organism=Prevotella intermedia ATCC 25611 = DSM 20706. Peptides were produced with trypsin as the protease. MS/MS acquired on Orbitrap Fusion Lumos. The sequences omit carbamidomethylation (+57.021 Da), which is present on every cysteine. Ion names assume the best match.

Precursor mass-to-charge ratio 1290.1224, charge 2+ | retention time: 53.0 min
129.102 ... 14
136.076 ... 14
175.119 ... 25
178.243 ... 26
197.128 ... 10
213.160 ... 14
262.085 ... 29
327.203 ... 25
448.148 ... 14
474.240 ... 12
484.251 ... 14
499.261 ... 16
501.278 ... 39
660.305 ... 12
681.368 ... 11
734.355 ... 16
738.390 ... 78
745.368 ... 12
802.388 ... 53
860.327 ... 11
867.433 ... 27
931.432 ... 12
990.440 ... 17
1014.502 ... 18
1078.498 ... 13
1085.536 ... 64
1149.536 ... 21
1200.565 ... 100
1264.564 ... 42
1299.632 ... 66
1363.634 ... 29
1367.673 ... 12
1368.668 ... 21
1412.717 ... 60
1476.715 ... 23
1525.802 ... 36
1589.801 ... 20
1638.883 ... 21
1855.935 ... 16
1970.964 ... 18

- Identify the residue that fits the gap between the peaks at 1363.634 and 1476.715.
  The residue matching the gap of 113.081 is leucine or isoleucine (L/I), residue mass 113.084.

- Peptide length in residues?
  The peptide is 23 residues long.

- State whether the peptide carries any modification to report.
  Yes, it bears oxidation on M4 and oxidation on M19.

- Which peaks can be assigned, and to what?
  175.119: y1+ +R; 501.278: y4+ +PQT; 745.368: y6+ +PM[+15.9949]; 802.388: y7+ +G; 931.432: y8+ +E; 1078.498: y9+ +F; 1149.536: y10+ +A; 1264.564: y11+ +D; 1363.634: y12+ +V; 1476.715: y13+ +L; 1589.801: y14+ +L; 213.160: b2+ +VL; 327.203: b3+ +N; 474.240: b4+ +M[+15.9949]; 660.305: b6+ +AD; 990.440: b9+ +GCL; 484.251: y4-NH3+; 681.368: y6-CH4SO+; 738.390: y7-CH4SO+; 867.433: y8-CH4SO+; 1014.502: y9-CH4SO+; 1085.536: y10-CH4SO+; 1200.565: y11-CH4SO+; 1299.632: y12-CH4SO+; 1412.717: y13-CH4SO+; 1525.802: y14-CH4SO+; 1638.883: y15-CH4SO+; 1855.935: y17-CH4SO+; 1970.964: y18-CH4SO+; 860.327: b8-NH3+; 262.085: internal NM[+15.9949]; 448.148: internal NM[+15.9949]AD

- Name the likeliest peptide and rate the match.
  VLNM[+15.9949]ADGCLLLVDAFEGPM[+15.9949]PQTR
How sure: near certain, 99%

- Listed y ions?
  y1, y4, y6, y7, y8, y9, y10, y11, y12, y13 and y14.

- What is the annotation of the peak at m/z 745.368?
  Ion y6+ is the peak at m/z 745.368: the last 6 residues (PMPQTR), charge 1+.

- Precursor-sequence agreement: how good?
  Calculated m/z: 1290.1188; error: +2.8 ppm.